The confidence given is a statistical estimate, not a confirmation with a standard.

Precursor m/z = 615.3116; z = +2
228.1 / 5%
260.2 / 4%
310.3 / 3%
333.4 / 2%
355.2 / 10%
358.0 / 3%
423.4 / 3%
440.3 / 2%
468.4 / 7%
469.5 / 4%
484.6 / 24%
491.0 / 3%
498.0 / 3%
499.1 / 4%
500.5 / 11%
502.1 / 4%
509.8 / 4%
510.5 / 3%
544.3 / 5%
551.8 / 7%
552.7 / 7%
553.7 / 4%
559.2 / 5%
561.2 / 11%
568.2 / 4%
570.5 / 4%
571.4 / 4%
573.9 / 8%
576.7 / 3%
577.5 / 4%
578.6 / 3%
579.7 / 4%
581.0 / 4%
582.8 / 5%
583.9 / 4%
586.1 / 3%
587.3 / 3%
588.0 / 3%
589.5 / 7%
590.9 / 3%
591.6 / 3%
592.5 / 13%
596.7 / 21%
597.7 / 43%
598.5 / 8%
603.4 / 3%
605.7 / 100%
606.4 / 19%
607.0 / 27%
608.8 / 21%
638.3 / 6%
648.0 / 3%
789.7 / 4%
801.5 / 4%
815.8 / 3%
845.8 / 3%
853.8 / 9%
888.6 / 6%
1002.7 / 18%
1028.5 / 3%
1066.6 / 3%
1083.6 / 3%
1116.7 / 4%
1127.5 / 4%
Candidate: INNSYQSIYK
Confidence: confident, 99%
Mods: none
Precursor error: -0.1 ppm
Share of listed intensity explained: 17%
Backbone bonds with an ion: 9 of 9
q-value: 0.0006
Precursor neutral mass: 1228.609 Da
Peak identities: 228.1 is b2; 310.3 is y2; 423.4 is y3; 510.5 is y4; 592.5 is b5; 606.4 is precursor-H2O^2; 638.3 is y5; 801.5 is y6; 888.6 is y7; 1002.7 is y8; 1066.6 is b9-NH3; 1083.6 is b9; 1116.7 is y9

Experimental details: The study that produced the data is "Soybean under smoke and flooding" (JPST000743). Sample conditions: organism: Glycine max. Digestion enzyme: trypsin. These spectra were measured on LTQ Orbitrap. Fragments were measured at unit resolution, so match them within 0.5 m/z.